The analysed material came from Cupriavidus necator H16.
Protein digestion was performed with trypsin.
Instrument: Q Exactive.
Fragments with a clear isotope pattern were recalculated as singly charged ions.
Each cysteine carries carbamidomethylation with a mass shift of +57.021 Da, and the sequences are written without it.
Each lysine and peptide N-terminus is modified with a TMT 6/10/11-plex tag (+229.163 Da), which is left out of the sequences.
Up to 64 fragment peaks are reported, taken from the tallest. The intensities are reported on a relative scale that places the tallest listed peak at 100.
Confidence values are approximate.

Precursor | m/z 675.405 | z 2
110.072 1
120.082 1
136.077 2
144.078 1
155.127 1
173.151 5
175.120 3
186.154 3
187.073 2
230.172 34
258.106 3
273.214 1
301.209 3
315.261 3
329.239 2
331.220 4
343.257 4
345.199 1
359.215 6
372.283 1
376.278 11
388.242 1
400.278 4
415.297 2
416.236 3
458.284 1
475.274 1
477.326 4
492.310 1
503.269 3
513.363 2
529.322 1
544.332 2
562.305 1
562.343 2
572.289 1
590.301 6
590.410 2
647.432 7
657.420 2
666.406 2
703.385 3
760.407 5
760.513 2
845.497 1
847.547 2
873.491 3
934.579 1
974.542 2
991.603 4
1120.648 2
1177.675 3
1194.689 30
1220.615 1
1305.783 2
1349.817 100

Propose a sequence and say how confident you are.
{"EGSSIGLTK": "99%"}

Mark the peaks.
tag ion 230.172; a1 331.220; b1 359.215; y1 376.278; a2 388.242; b2 416.236; a3 475.274; y2 477.326; b3 503.269; a4 562.305; b4-18 572.289; b4 590.301; y3 590.410; y4 647.432; precursor-18^2+ 666.406; b5 703.385; b6 760.407; y5 760.513; a7 845.497; y6 847.547; b7 873.491; y7 934.579; b8 974.542; y8 991.603; precursor 1349.817

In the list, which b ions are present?
b1, b2, b3, b4, b5, b6, b7 and b8.